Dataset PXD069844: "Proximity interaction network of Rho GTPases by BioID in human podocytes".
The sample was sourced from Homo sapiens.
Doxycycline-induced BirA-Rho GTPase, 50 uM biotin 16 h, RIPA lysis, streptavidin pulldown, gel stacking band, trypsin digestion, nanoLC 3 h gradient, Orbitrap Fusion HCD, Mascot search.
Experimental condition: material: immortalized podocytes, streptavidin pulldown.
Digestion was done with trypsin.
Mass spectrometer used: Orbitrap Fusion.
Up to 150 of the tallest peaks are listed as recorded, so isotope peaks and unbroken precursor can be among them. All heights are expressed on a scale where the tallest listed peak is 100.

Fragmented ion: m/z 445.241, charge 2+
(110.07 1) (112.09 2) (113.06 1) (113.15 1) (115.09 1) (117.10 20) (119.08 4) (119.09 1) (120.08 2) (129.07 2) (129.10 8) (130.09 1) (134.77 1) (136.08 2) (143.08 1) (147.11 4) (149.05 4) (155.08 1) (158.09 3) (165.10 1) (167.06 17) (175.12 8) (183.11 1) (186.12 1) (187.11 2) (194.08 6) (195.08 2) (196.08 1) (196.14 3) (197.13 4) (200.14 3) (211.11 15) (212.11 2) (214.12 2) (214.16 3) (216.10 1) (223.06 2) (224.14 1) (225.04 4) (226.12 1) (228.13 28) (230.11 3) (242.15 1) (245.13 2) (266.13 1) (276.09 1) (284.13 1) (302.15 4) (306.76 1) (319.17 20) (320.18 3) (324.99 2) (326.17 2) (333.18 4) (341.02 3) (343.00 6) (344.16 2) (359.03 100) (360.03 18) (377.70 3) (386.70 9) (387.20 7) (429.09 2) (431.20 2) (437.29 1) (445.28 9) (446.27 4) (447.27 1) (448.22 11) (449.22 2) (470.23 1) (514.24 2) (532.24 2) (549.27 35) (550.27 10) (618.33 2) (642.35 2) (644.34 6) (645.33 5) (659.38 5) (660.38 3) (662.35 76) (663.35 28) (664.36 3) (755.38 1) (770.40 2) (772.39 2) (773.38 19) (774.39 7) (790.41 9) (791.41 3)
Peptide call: VQLTEGSR
ID confidence: 99%
Lower-ranked matches: none
PTMs: none | Molecular formula: C36H64N12O14 | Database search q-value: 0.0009 | From protein: Protein diaphanous homolog 3 (DIAPH3, Q9NSV4) | Residues: 1111-1118 | Order not fixed by the main ion series: G6-S7
Peaks accounted for: 175.12 y1 | 319.17 y3 | 448.22 y4 | 549.27 y5 | 662.35 y6 | 790.41 y7 | 228.13 b2 | 158.09 y1-17 | 245.13 y2-17 | 302.15 y3-17 | 216.10 y4-17(2+) | 532.24 y5-17 | 266.13 y5-18(2+) | 644.34 y6-18 | 772.39 y7-18 | 773.38 y7-17 | 386.70 y7-18(2+) | 211.11 b2-17 | 200.14 a2 | 214.16 internal QL-28 | 242.15 internal QL | 112.09 Imm-R-17 | 212.11 b2-17 13C | 320.18 y3 13C | 387.20 y7-18(2+) 13C | 449.22 y4 13C | 550.27 y5 13C | 663.35 y6 13C | 664.36 y6 13C2 | 774.39 y7-17 13C | 791.41 y7 13C